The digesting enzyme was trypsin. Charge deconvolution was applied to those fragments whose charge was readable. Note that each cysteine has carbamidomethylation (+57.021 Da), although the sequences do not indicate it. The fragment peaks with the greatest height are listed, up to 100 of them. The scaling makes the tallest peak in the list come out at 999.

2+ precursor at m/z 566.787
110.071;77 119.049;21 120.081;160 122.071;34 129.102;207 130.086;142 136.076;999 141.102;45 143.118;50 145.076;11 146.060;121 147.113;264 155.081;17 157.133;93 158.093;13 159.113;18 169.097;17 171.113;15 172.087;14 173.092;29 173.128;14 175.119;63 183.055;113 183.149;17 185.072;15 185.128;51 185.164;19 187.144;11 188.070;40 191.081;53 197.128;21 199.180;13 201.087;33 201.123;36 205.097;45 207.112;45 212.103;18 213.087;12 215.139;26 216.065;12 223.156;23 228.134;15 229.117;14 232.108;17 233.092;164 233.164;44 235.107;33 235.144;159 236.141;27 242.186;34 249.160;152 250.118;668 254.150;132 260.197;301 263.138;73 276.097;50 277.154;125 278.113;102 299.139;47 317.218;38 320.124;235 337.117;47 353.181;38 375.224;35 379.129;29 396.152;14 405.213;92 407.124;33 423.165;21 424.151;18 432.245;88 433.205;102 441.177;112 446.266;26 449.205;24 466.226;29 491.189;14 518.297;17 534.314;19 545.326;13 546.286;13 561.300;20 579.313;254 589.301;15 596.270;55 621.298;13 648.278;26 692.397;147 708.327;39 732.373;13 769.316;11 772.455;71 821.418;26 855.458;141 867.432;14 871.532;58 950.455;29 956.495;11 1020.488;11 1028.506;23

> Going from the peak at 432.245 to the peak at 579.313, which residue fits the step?
Between the peaks lies a gap of 147.068, matching phenylalanine (F), for which the residue mass is 147.068.

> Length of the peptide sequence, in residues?
It has 9 residues.

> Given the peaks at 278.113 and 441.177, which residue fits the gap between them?
The peaks are 163.064 apart, matching tyrosine (Y) with residue mass 163.063.

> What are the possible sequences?
NYYIFGDIK
Confidence: 99%
Alternatives: n/a

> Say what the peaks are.
120.081 -> imm F; 129.102 -> y1-H2O; 130.086 -> y1-NH3; 136.076 -> imm Y; 147.113 -> y1; 201.123 -> int(DI-CO); 205.097 -> int(FG); 229.117 -> int(DI); 242.186 -> y2-H2O; 249.160 -> int(YI-CO); 250.118 -> a2; 260.197 -> y2; 277.154 -> int(YI); 278.113 -> b2; 320.124 -> int(FGD); 375.224 -> y3; 423.165 -> b3-H2O; 424.151 -> b3-NH3; 432.245 -> y4; 433.205 -> int(IFGD); 441.177 -> b3; 561.300 -> y5-H2O; 579.313 -> y5; 692.397 -> y6; 855.458 -> y7

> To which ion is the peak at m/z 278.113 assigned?
At m/z 278.113 the ion is b2, which denotes the first 2 residues (NY), charge 1+.

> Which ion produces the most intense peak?
m/z 136.076 = imm Y; the immonium ion of tyrosine.

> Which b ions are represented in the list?
b2 and b3.